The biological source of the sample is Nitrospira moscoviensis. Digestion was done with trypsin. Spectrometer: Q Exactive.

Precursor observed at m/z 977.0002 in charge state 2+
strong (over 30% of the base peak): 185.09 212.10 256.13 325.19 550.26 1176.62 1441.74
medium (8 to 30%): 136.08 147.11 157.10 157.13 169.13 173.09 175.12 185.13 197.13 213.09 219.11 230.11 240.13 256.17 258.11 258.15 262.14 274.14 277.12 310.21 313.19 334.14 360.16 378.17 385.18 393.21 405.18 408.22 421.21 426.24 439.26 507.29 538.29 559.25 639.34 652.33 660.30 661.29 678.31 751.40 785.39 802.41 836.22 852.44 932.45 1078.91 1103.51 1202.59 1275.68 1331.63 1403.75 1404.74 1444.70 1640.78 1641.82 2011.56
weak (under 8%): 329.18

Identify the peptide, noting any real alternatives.
1. TTAFEGAVPNITVNYIDK 0.99

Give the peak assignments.
  136.08 imm(Y)
  147.11 y1
  185.09 b2-H2O
  256.13 b3-H2O
  258.11 internal EGA
  262.14 y2
  274.14 b3
  325.19 internal PNI
  329.18 internal NIT
  334.14 internal FEG
  393.21 a4
  405.18 internal AFEG
  421.21 b4
  426.24 internal PNIT
  538.29 y4
  550.26 b5
  639.34 internal PNITVN
  652.33 y5
  660.30 b7-H2O
  678.31 b7
  751.40 y6
  852.44 y7
  1176.62 y10
  1202.59 b12
  1275.68 y11
  1403.75 y13

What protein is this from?
Uncharacterized protein (NITMOv2_1266, A0A0K2G9Z6), residues 173 to 190.